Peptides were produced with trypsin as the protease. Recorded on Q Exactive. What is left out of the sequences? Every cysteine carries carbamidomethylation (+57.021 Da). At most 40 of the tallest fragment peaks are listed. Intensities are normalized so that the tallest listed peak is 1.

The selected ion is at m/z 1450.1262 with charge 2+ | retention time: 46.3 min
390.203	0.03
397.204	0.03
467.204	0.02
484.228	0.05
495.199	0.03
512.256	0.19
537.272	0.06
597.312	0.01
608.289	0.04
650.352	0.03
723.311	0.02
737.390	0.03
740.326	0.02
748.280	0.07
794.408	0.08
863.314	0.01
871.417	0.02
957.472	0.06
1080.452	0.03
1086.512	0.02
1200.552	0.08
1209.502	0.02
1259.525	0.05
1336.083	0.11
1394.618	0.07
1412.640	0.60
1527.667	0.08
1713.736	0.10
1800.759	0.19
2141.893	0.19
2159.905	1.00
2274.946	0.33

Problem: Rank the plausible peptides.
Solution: NNPWLDPFDSGEDPDNEYGSLFADGK, confident

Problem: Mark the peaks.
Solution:
m/z 390.20: y4
m/z 495.20: b4-NH3
m/z 512.26: int(PWLD)
m/z 537.27: y5
m/z 608.29: b5-NH3
m/z 650.35: y6
m/z 723.31: b6-NH3
m/z 737.39: y7
m/z 794.41: y8
m/z 957.47: y9
m/z 1080.45: y20 2+
m/z 1086.51: y10
m/z 1200.55: y11
m/z 1336.08: y24 2+
m/z 1394.62: y13-H2O
m/z 1412.64: y13
m/z 1527.67: y14
m/z 1713.74: y16
m/z 1800.76: y17
m/z 2141.89: y20-H2O
m/z 2159.91: y20
m/z 2274.95: y21

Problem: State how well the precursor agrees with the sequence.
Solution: From the calculated m/z, 1450.1201, an error of +4.2 ppm follows.

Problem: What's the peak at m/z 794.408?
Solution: m/z 794.408, ion y8, the last 8 residues (GSLFADGK), charge 1+.